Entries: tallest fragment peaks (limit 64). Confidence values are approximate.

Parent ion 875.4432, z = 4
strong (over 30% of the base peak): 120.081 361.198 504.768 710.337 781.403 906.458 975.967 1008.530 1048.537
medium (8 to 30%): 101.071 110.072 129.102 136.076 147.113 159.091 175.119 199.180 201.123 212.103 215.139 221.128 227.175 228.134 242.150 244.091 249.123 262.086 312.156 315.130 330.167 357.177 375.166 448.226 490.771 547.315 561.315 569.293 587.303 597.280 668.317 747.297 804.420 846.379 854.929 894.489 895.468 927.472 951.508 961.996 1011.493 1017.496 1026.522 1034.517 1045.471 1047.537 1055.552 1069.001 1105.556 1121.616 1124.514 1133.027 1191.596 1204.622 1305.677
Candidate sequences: {"LM(ox)HQAALLGGLIQDAPNYGWEVAQPVPHDWR": 0.99}
Elemental formula: C159H236N44O44S | Calculated mass: 3497.7303 Da | Precursor error: +3.8 ppm | Share of listed intensity explained: 67% | Cleavages seen: 19 of 30 | Protein: Thioredoxin reductase 2, mitochondrial (TXNRD2, Q9NNW7) | Species: Homo sapiens | Measured neutral mass: 3497.744 Da
Peak labels:
101.07	Imm-Q
110.07	Imm-H
136.08	Imm-Y
159.09	Imm-W
175.12	y1
199.18	internal LL-CO
212.10	internal PN
227.18	internal LL
228.13	internal LGG
242.15	internal IQ
244.09	internal QD
315.13	internal QDA
357.18	internal IQD
361.20	y2
375.17	internal PNY
504.77	b10 2+
561.32	b11 2+
597.28	b5
668.32	b6
710.34	y5
781.40	b7
894.49	b8
906.46	y7
951.51	b9
962.00	b18 2+
975.97	y16 2+
1008.53	b10
1011.49	y17 2+
1017.50	y8-NH3
1034.52	y8
1069.00	y18 2+
1105.56	y9
1121.62	b11
1124.51	y19-NH3 2+
1133.03	y19 2+
1204.62	y10

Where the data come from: The sample was prepared from Homo sapiens. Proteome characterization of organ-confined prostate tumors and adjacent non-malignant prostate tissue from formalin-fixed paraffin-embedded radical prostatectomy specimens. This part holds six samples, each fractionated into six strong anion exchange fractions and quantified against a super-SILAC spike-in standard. Sample details: material: prostate tissue, FFPE radical prostatectomy; extract: whole cell protein extract, FASP digest; method: super-SILAC spike-in, SAX fractionation, Q Exactive. Proteins were subjected to digestion with trypsin. Peptides were fragmented with HCD.